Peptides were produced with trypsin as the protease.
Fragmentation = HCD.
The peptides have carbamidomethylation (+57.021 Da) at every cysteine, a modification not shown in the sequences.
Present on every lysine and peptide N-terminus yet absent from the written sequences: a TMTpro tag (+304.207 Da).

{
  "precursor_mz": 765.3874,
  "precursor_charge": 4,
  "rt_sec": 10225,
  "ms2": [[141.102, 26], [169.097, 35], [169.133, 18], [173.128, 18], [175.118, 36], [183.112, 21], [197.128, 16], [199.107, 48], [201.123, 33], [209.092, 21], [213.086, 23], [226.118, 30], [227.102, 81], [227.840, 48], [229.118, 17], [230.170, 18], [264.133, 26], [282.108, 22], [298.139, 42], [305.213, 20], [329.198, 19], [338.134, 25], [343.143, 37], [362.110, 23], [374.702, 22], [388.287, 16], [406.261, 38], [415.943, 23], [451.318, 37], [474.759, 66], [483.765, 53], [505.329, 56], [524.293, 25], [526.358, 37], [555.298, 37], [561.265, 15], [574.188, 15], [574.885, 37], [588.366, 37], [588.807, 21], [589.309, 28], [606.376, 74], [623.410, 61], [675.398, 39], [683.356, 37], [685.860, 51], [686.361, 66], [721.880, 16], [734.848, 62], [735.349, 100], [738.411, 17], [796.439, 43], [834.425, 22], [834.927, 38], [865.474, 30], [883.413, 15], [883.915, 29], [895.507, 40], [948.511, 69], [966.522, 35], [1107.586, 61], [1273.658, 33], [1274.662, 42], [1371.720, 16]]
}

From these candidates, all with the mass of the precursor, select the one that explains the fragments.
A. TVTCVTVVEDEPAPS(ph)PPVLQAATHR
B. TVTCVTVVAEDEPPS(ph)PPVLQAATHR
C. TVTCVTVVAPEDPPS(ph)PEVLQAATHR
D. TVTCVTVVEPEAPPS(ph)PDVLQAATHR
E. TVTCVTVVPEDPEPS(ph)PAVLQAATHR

D, peptide TVTCVTVVEPEAPPS(ph)PDVLQAATHR. Counting the matched b and y ions gives 11 for A, 10 for B, 10 for C, 13 for D and 10 for E.

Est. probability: 0.99
Explained peaks: 175.118 y1+, 298.139 int(PEA), 305.213 intact tag, 362.110 int(PPS(ph)), 406.261 b1+, 505.329 b2+, 555.298 y5+, 574.188 int(PPS(ph)PD), 588.366 b3-H2O+, 588.807 y11-H3PO4++, 589.309 y11-H3PO4++ M+1, 606.376 b3+, 683.356 y6+, 685.860 y13-H3PO4++, 686.361 y13-H3PO4++ M+1, 734.848 y13++, 735.349 y13++ M+1, 796.439 y7+, 834.425 y16-H3PO4++, 834.927 y16-H3PO4++ M+1, 865.474 b5+, 883.413 y16++, 883.915 y16++ M+1, 895.507 y8+, 948.511 b6-H2O+, 966.522 b6+, 1107.586 y10+, 1273.658 y12-H3PO4+, 1274.662 y12-H3PO4+ M+1